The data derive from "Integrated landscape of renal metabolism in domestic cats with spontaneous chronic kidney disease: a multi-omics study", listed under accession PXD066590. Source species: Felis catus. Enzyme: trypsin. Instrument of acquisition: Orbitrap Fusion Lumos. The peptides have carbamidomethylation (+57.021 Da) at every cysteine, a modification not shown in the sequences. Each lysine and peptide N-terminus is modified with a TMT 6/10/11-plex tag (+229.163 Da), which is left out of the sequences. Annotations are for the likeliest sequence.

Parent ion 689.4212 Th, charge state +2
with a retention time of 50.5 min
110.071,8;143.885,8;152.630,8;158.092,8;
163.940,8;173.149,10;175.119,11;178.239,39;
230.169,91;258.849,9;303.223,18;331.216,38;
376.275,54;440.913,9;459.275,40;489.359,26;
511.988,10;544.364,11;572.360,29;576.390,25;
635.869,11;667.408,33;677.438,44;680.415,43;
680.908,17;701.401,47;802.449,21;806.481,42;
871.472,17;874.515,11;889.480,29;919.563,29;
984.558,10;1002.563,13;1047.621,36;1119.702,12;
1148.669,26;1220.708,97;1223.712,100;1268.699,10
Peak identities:
| m/z | ion |
|---|---|
| 376.275 | y_1 +K |
| 489.359 | y_2 +L |
| 576.390 | y_3 +S |
| 677.438 | y_4 +T |
| 806.481 | y_5 +E |
| 919.563 | y_6 +L |
| 1047.621 | y_7 +Q |
| 331.216 | b_1 +T |
| 459.275 | b_2 +Q |
| 572.360 | b_3 +L |
| 701.401 | b_4 +E |
| 802.449 | b_5 +T |
| 889.480 | b_6 +S |
| 1002.563 | b_7 +L |
| 871.472 | b_6-H2O |
| 984.558 | b_7-H2O |
| 303.223 | a_1 |
| 544.364 | a_3 |
| 680.415 | precursor-H2O 2+ |
| 680.908 | precursor-NH3 2+ |
| 230.169 | whole tag |
Assignment: TQLETSLK
Certainty: very high
PTMs: only the fixed ones; Elemental formula: C55[13C]8H110N12[15N]2O19; Theoretical neutral mass: 1376.8281 Da; Matched intensity: 61%; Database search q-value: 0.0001; From protein: NADP-dependent oxidoreductase domain-containing protein (A0ABI7ZPU9); Location: 95-102; Precursor neutral mass: 1376.828 Da; Order taken from the database: none